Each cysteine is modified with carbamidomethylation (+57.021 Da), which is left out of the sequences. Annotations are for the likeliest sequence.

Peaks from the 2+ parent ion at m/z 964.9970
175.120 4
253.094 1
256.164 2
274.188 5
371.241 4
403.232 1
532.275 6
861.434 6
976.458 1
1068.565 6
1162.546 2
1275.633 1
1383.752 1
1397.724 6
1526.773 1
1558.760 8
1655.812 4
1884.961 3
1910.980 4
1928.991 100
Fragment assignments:
m/z 175.120: y1
m/z 274.188: y2
m/z 371.241: b3
m/z 403.232: y3
m/z 532.275: y4
m/z 861.434: y7
m/z 976.458: y8
m/z 1068.565: b8
m/z 1162.546: y9
m/z 1275.633: y10
m/z 1397.724: b11
m/z 1526.773: b12
m/z 1558.760: y12
m/z 1655.812: b13
m/z 1928.991: parent
Putative IDs:
#1 LTRPWLWDTLDEEVR [almost certain, 99%]
PTMs: none
Elemental formula: C88H133N23O26
Monoisotopic mass: 1927.9792 Da
Precursor mass error: +0.1 ppm
Matched intensity: 93%
Bond coverage: 9 of 14
Observed mass: 1927.979 Da

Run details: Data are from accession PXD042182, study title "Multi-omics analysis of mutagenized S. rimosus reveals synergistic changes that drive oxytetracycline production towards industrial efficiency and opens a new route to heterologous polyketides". This sample is of Streptomyces rimosus subsp. rimosus origin. Sample details: material: cells. Protease: trypsin. Measured on Q Exactive HF. Note that fragments of known charge are reported as if singly charged.